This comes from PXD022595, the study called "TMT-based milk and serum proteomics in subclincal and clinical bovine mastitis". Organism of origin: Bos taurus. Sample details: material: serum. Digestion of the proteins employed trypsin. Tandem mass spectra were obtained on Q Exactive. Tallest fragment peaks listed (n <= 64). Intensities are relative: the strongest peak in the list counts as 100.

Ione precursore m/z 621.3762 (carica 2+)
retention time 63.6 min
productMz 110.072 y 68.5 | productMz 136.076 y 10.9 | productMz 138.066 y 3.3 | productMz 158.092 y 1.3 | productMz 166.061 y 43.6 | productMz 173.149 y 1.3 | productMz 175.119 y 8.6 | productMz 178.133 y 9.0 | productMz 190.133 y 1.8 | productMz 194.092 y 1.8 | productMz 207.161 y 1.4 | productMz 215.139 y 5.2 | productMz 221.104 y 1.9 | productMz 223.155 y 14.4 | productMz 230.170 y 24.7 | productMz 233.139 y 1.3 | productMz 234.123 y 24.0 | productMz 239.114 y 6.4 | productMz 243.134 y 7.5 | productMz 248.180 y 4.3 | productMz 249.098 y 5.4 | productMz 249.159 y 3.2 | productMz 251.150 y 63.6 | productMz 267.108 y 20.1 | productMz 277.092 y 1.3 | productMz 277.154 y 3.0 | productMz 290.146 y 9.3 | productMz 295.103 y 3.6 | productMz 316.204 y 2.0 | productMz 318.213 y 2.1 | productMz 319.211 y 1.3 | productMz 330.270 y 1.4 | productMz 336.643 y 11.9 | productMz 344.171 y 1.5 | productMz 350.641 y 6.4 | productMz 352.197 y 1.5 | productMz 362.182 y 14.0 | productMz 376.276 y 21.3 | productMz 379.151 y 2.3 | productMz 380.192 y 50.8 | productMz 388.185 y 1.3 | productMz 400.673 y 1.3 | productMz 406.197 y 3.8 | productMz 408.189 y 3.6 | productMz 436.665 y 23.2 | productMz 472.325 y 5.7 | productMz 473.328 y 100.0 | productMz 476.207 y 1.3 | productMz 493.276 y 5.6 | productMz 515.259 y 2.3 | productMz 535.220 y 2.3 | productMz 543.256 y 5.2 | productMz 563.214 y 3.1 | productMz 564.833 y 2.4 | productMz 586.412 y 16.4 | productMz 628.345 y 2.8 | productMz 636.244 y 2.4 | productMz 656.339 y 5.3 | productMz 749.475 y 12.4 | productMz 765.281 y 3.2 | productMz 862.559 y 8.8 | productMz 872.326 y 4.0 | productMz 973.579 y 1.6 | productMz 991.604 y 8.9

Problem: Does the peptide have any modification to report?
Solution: Yes, the peptide has a TMT 6/10/11-plex tag on K8.

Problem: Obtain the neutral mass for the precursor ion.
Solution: By the relation M = (m/z − 1.00728) × 2, M is 1240.738 Da.

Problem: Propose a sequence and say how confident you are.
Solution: IHELYLPK[TMT6plex]
ID confidence: 99%
Not ruled out: nothing close

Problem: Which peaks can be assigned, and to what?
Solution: 473.328 [y2]; 110.072 [imm. H]; 251.150 [b2]; 380.192 [b3]; 230.170 [intact tag]; 376.276 [y1]; 267.108 [internal-HE]; 586.412 [y3]; 223.155 [a2]; 362.182 [b3-H2O]; 749.475 [y4]; 136.076 [imm. Y]; 991.604 [y6]; 862.559 [y5]; 243.134 [internal-EL]; 239.114 [internal-HE-CO]; 493.276 [b4]; 249.098 [internal-HE-H2O]; 656.339 [b5]; 543.256 [internal-HELY]; 215.139 [internal-EL-CO]; 406.197 [internal-ELY]; 249.159 [internal-LY-CO]; 277.154 [internal-LY]; 628.345 [a5]; 564.833 [y7++]; 352.197 [a3]; 233.139 [b2-H2O]; 388.185 [internal-ELY-H2O]

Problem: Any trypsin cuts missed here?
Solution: None present.

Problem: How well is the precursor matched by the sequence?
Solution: Compared with the calculated m/z (621.3764), the error amounts to -0.3 ppm.